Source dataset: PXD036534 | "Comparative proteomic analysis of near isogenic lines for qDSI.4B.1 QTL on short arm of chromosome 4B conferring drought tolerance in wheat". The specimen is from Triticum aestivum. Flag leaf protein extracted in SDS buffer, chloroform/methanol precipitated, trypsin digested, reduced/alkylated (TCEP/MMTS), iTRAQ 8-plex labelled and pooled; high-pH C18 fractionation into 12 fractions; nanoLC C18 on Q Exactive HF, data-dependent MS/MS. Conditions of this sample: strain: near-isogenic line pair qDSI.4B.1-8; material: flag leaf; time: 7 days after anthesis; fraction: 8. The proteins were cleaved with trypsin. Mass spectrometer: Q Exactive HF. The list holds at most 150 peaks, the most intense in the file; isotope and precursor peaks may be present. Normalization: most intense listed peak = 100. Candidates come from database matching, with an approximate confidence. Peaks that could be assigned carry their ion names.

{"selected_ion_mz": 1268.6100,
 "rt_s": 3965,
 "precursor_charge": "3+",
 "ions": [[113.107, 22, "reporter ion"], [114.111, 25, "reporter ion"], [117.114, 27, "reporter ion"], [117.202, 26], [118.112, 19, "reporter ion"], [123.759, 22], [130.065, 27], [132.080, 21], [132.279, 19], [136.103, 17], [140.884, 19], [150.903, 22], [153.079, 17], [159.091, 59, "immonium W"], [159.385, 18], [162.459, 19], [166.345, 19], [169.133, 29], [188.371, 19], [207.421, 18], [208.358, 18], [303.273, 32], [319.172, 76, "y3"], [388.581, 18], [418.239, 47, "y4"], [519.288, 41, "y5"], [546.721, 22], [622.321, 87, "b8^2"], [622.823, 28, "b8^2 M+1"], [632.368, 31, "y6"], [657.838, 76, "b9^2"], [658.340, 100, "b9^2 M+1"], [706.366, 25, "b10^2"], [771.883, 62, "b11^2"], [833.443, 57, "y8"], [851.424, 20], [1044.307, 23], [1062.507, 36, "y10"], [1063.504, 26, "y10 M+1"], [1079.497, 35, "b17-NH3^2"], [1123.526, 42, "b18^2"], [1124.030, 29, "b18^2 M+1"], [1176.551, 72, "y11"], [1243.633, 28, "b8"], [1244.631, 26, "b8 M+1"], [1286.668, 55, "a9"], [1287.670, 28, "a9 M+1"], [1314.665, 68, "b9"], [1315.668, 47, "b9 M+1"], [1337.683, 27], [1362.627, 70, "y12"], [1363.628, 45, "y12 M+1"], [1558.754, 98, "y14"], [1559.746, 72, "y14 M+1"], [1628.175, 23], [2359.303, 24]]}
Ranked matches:
  (itraq8)-YRPSSSFNAPMWSTNSGAPVWNNDNSLTVGSR: 0.90
PTMs: an iTRAQ 8-plex tag on the N-terminus
Chemical formula: C158[13C]7H247N48[15N]O53S
Backbone bonds with an ion: 13 of 31
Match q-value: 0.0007
Measured neutral mass: 3802.808 Da
Order not fixed by the main ion series: Y1-N8, W12-A18, P19-V20, N23-D24, N25-S26, G30-R32